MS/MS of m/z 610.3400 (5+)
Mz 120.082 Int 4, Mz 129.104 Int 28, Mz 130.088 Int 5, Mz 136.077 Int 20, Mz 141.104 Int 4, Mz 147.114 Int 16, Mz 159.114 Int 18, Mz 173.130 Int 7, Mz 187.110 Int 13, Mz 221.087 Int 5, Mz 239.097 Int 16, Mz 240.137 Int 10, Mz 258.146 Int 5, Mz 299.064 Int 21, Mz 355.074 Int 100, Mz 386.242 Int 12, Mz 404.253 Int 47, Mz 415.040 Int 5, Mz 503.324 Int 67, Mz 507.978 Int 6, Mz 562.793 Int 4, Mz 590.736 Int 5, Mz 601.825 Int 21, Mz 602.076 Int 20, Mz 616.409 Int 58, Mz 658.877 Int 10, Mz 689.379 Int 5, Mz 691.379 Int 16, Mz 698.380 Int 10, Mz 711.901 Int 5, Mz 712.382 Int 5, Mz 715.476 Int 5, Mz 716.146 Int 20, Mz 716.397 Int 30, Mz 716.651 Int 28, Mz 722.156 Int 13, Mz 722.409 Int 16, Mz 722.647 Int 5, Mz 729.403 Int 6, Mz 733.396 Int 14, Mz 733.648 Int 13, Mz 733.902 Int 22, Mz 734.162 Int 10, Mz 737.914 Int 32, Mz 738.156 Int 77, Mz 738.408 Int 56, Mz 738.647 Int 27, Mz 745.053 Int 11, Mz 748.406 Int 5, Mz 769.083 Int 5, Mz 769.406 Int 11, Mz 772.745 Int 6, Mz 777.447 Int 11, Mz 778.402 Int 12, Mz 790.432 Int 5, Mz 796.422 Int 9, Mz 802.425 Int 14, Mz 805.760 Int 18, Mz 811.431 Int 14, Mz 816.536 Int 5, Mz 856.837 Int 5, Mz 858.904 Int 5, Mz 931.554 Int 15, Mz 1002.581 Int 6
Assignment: VSTEHTNNKIEKIYIM(+15.99)KADTVIVGTVK
Chance of being right: 90%
PTMs: oxidation on M16
Formula: C134H227N35O43S
Intensity explained: 34%
Cleavages seen: 11 of 26
Precursor neutral mass: 3046.664 Da
Order not fixed by the main ion series: V1-S2, T3-I10, E11-I13, Y14-K17, G24-V26
Explained peaks: y1 = 147.114, y4 = 404.253, y5 = 503.324, y6 = 616.409, y7 = 715.476, y8 = 816.536, y9 = 931.554, y10 = 1002.581, y14++ = 777.447, b2 = 187.110, b10++ = 562.793, b20+++ = 778.402, b21+++ = 811.431, y1-H2O = 129.104, y1-NH3 = 130.088, y4-H2O = 386.242, a2 = 159.114, internal-VGT-H2O = 240.137, internal-VGT = 258.146, imm. Y = 136.077

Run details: Sample origin: Homo sapiens. Digestion protease: trypsin. Fragmentation = HCD.